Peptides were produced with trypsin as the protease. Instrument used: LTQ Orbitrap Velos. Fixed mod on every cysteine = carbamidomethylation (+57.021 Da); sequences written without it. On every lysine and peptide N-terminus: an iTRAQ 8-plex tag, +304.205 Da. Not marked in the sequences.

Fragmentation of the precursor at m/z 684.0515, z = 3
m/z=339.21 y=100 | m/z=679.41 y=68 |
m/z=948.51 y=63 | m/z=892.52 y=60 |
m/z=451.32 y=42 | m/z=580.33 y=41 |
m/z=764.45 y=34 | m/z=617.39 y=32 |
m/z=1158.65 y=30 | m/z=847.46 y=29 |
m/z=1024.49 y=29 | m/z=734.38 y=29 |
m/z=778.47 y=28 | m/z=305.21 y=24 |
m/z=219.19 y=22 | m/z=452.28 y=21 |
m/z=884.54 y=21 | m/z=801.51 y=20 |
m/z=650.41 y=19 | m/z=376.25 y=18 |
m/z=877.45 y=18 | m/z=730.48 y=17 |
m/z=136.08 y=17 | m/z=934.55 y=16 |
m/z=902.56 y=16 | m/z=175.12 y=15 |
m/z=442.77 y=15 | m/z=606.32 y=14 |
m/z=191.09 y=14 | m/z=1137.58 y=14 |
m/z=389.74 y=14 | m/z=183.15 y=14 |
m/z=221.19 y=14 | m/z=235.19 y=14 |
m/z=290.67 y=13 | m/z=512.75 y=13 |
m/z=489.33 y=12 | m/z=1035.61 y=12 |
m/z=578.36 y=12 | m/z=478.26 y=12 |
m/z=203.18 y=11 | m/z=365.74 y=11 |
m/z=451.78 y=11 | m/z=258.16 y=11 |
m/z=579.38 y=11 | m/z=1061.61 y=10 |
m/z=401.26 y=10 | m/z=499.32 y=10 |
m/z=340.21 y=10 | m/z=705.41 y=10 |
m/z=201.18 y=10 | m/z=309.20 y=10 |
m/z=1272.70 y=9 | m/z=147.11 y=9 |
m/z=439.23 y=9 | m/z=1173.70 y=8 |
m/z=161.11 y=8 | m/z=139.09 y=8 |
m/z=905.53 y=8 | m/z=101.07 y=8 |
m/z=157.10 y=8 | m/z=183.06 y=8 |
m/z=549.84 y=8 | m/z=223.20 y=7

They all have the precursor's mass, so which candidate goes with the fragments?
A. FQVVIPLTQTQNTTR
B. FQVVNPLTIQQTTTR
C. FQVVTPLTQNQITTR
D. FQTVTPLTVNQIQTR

The answer is B.

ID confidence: 90%
Peak identities: 175.12 -> y1, 478.26 -> y4, 606.32 -> y5, 734.38 -> y6, 847.46 -> y7, 948.51 -> y8, 1061.61 -> y9, 1158.65 -> y10, 1272.70 -> y11, 452.28 -> b1, 580.33 -> b2, 679.41 -> b3, 778.47 -> b4, 892.52 -> b5, 258.16 -> y2-H2O, 101.07 -> immonium Q, 305.21 -> tag ion